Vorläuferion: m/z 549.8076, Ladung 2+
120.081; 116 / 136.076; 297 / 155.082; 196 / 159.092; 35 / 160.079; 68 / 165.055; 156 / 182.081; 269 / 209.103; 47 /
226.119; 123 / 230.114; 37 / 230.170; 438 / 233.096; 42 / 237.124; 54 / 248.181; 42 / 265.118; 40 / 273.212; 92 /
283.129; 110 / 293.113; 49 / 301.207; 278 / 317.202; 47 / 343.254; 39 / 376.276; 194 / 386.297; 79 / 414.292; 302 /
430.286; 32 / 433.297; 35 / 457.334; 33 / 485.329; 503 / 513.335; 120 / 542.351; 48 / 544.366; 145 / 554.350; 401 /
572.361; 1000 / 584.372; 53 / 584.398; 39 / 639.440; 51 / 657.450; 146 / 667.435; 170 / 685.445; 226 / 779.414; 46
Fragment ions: 136.08 [imm. Y], 182.08 [y1+], 230.17 [intact tag], 233.10 [MT internal], 265.12 [y2-H2O+], 273.21 [a1+], 283.13 [y2+], 301.21 [b1+], 386.30 [a2+], 414.29 [b2+], 457.33 [a3+], 485.33 [b3+], 544.37 [a4+], 554.35 [b4-H2O+], 572.36 [b4+], 657.45 [a5+], 667.44 [b5-H2O+], 685.45 [b5+]
Top candidate: (+229.16)-ALASLMTY
Confidence: 99%
Mods: a TMT 6/10/11-plex tag on the N-terminus; Elemental formula: C47[13C]4H84N9[15N]O14S; Calculated mass: 1097.5994 Da; Cleavages seen: 7 of 7; From protein: Glutamate dehydrogenase 1, mitochondrial (Glud1, P26443)

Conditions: Biological source: Mus musculus. Liver lysed in urea/CHAPS buffer, desalted, TMT-10-plex labelled; nano-UPLC (C18, 150 min gradient) on Q Exactive HF; search against mouse UniProt in ProteomeDiscoverer 2.2. Conditions of this sample: material: liver. The digesting enzyme was trypsin. Tandem mass spectra were obtained on Q Exactive HF.